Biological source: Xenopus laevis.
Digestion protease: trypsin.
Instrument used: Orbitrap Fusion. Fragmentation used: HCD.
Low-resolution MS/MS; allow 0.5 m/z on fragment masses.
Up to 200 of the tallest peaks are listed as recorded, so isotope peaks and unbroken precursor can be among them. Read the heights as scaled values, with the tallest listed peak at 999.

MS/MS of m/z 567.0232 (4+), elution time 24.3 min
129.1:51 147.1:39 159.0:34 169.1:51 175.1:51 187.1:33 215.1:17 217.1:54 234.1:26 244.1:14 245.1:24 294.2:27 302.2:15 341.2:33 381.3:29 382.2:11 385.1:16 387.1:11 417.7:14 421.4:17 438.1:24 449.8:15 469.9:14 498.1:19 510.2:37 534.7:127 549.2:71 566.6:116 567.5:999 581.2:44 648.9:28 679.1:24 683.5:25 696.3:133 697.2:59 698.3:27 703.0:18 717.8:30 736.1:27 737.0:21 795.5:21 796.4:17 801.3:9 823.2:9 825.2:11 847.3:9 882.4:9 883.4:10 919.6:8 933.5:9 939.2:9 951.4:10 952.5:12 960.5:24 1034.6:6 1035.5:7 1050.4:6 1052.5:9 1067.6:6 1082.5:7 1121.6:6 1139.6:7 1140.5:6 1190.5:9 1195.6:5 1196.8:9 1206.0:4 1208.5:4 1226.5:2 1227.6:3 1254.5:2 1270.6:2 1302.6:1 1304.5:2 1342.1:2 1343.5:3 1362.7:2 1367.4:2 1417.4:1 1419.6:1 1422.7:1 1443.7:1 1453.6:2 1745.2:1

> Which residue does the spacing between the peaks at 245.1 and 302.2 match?
A difference of 57.1 is observed; it matches glycine (G), residue mass 57.0.

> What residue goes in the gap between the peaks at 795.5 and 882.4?
The two peaks differ by 86.9; this matches serine (S), residue mass 87.0.

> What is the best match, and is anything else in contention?
LMGIKHEEEAGTSSVDAESFK
How sure: high

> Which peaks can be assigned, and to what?
mz,ion
129.1,y_1-H2O
147.1,y_1
217.1,a_2
245.1,b_2
294.2,y_2
302.2,b_3
381.3,y_3
387.1,a_4
469.9,b_8++
510.2,y_4
534.7,b_9++
581.2,y_5
648.9,b_12++
683.5,b_13-H2O++
696.3,y_6
697.2,y_6 13C
736.1,b_14++
795.5,y_7
882.4,y_8
951.4,y_9-H2O
952.5,y_9-NH3
1050.4,b_9-NH3
1052.5,y_10-H2O
1067.6,b_9
1121.6,b_10-NH3
1195.6,b_11

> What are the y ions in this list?
y1, y2, y3, y4, y5, y6, y7 and y8.

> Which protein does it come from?
Arginine/serine-rich coiled-coil protein 2 (rsrc2, Q7ZYR8), residues 287 to 307; the same sequence is also encoded elsewhere (other genes: 2).